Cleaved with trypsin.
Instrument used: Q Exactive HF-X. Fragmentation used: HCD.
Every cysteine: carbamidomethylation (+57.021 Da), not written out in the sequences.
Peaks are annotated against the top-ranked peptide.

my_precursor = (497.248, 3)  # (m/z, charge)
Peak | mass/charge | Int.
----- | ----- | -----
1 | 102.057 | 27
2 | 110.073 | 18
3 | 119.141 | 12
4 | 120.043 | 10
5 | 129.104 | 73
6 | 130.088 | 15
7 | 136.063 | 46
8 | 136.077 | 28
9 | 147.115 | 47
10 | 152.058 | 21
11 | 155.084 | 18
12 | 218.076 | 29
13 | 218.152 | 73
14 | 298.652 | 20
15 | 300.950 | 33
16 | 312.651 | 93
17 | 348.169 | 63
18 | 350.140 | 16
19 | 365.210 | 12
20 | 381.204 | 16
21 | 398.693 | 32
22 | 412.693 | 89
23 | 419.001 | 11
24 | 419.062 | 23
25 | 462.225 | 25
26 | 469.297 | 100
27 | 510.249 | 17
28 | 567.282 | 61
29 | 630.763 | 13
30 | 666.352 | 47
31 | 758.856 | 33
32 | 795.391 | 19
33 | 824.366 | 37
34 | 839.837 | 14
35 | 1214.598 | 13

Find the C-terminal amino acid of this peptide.
Lysine, i.e. K.

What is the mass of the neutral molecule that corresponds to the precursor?
1488.722 Da, which is the difference m/z − 1.00728 multiplied by 3.

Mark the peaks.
{"147.115": "y1", "218.152": "y2", "567.282": "y5", "666.352": "y6", "795.391": "y7", "381.204": "b3", "510.249": "b4", "312.651": "b5^2", "348.169": "b6^2", "824.366": "b7", "412.693": "b7^2", "462.225": "b8^2", "129.104": "y1-18", "130.088": "y1-17", "350.140": "AYD internal", "102.057": "imm(E)", "110.073": "imm(H)", "136.077": "imm(Y)"}

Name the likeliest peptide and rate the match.
SRHENAEVAYDAK (high, 99%)

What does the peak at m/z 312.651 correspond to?
m/z 312.651 corresponds to b5^2, i.e. the first 5 residues (SRHEN), charge 2+.

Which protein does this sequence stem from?
Bifunctional glyoxylate/hydroxypyruvate reductase B (CNY62_03675, A0A1D2LQ16, Brochothrix thermosphacta), residues 180 to 192 (not unique: other genes encoding it, 1).

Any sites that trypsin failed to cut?
1 (after R2).